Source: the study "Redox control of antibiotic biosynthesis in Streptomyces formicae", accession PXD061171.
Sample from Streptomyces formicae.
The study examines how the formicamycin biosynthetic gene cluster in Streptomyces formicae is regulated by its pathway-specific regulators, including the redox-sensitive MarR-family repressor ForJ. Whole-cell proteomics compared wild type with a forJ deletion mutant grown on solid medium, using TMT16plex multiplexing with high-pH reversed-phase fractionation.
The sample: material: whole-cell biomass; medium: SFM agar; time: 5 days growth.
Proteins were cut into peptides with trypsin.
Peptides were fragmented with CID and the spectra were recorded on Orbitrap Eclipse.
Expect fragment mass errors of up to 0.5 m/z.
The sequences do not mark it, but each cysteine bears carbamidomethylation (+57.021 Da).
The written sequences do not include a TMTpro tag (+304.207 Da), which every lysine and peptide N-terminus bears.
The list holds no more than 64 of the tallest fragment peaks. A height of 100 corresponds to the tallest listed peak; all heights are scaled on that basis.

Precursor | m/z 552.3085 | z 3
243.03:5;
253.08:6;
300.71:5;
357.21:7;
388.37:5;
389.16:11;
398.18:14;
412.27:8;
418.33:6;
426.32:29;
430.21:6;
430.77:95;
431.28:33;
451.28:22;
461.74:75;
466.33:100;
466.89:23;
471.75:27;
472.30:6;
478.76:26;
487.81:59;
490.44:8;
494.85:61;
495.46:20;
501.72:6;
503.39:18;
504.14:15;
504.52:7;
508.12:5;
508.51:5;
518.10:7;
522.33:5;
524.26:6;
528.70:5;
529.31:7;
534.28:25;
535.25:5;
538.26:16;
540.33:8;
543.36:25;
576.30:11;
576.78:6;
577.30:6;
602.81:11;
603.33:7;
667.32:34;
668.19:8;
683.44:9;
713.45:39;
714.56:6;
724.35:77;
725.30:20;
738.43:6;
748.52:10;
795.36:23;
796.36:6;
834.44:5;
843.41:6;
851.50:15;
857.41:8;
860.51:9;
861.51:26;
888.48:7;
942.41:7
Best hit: VVPLFAGYDVDR
Conf.: firm
Competing matches: none
Share of listed intensity explained: 49%
Bonds covered: 8 of 11
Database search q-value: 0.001
Specificity: one end was not made by the enzyme
Peak identities:
243.03:5 = unassigned;
253.08:6 = unassigned;
300.71:5 = unassigned;
357.21:7 = unassigned;
388.37:5 = unassigned;
389.16:11 = y3;
398.18:14 = y7^2;
412.27:8 = unassigned;
418.33:6 = unassigned;
426.32:29 = unassigned;
430.21:6 = unassigned;
430.77:95 = b5^2;
431.28:33 = unassigned;
451.28:22 = unassigned;
461.74:75 = unassigned;
466.33:100 = b6^2;
466.89:23 = unassigned;
471.75:27 = y8^2;
472.30:6 = unassigned;
478.76:26 = unassigned;
487.81:59 = unassigned;
490.44:8 = unassigned;
494.85:61 = b7^2;
495.46:20 = unassigned;
501.72:6 = unassigned;
503.39:18 = b2;
504.14:15 = unassigned;
504.52:7 = unassigned;
508.12:5 = unassigned;
508.51:5 = unassigned;
518.10:7 = unassigned;
522.33:5 = unassigned;
524.26:6 = unassigned;
528.70:5 = unassigned;
529.31:7 = unassigned;
534.28:25 = unassigned;
535.25:5 = unassigned;
538.26:16 = unassigned;
540.33:8 = unassigned;
543.36:25 = unassigned;
576.30:11 = b8^2;
576.78:6 = unassigned;
577.30:6 = unassigned;
602.81:11 = unassigned;
603.33:7 = unassigned;
667.32:34 = y5;
668.19:8 = y5 13C;
683.44:9 = b10^2;
713.45:39 = b4;
714.56:6 = b4 13C;
724.35:77 = y6;
725.30:20 = y6 13C;
738.43:6 = unassigned;
748.52:10 = unassigned;
795.36:23 = y7;
796.36:6 = y7 13C;
834.44:5 = unassigned;
843.41:6 = unassigned;
851.50:15 = unassigned;
857.41:8 = unassigned;
860.51:9 = b5;
861.51:26 = unassigned;
888.48:7 = unassigned;
942.41:7 = y8